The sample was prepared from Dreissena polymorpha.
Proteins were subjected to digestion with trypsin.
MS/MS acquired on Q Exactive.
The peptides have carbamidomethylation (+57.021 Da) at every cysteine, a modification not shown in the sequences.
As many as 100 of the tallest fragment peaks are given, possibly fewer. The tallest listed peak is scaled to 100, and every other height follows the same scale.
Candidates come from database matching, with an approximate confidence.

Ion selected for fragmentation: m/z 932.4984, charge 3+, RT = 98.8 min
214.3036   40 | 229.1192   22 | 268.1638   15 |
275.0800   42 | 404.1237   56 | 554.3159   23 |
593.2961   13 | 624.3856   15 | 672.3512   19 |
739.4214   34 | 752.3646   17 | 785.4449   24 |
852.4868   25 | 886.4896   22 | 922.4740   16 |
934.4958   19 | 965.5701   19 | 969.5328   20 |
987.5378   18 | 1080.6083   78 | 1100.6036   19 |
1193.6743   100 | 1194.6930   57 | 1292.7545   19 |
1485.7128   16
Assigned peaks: internal EV (229.1192), b3-H2O+ (268.1638), internal CN (275.0800), internal CNE (404.1237), y5+ (624.3856), b6+ (672.3512), y6+ (739.4214), b13++ (752.3646), b7+ (785.4449), y7+ (852.4868), b8+ (886.4896), y8+ (965.5701), b9-H2O+ (969.5328), b9+ (987.5378), y9+ (1080.6083), b10+ (1100.6036), y10+ (1193.6743), y11+ (1292.7545), b13-H2O+ (1485.7128)
Candidate: ATIEKELTTICNEVLDLIDNHLLK, 99%
Modifications: only the fixed ones; Elemental formula: C122H207N31O41S; Monoisotopic mass: 2794.4786 Da; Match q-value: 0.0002; Source protein: 14-3-3 domain-containing protein (DPMN_086258, A0A9D3YH81); Species: Dreissena polymorpha; Neutral mass: 2794.473 Da